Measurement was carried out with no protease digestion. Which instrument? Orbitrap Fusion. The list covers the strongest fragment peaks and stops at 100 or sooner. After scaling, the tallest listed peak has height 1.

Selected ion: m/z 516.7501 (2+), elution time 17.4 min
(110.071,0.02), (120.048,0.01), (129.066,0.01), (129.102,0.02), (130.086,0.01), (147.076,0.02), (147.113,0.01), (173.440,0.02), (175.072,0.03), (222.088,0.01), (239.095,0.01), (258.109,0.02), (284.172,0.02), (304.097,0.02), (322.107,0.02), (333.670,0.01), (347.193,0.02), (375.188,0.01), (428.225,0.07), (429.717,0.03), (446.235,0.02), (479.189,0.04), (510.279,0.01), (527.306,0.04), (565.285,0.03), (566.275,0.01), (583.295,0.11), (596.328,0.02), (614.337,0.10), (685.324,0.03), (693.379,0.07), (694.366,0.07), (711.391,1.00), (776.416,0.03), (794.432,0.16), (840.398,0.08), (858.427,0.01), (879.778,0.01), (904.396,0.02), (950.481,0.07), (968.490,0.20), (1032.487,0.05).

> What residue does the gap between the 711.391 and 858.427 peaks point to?
The gap comes to 147.036. The residue that fits is methionine (M) with oxidation, residue mass 147.035.

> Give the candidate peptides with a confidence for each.
SSM[Oxidation]PSSRHK
Assignment confidence: 0.99

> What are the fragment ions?
y6 = 711.391, y7-CH4SO = 794.432, y5 = 614.337, y6-NH3 = 694.366, y6-H2O = 693.379, internal-PSSR = 428.225, precursor = 1032.487, y4 = 527.306, internal-PSSRH = 565.285, y7 2+ = 429.717, b7-CH4SO = 685.324, b2 = 175.072, b3-H2O = 304.097, b3-CH4SO = 258.109, a2 = 147.076, y1-H2O = 129.102, y2 = 284.172, b3 = 322.107, y6-H2O 2+ = 347.193, y5-H2O = 596.328, imm H = 110.071, y7 = 858.427, y1 = 147.113, y1-NH3 = 130.086, y4-NH3 = 510.279

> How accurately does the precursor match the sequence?
By calculation the m/z is 516.7482, which means an error of +3.7 ppm.

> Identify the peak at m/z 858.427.
At m/z 858.427 the ion is y7, which denotes the last 7 residues (MPSSRHK), charge 1+.